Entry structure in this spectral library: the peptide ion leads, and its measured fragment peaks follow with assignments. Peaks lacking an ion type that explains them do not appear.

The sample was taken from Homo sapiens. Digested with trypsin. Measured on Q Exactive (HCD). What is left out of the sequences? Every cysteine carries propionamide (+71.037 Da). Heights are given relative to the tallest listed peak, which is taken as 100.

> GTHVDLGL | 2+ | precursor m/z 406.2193
```text
72.081   27 (imm(V));
74.061   3 (imm(T));
86.097   100 (imm(L/I));
110.072   15 (imm(H));
132.102   30 (y(1));
171.113   5 (y(2)-H2O);
189.123   14 (y(2));
296.135   9 (b(3));
352.161   2 (internal-HVD);
395.205   3 (b(4));
510.230   10 (b(5));
680.338   4 (b(7))
```
Confidence: 0.98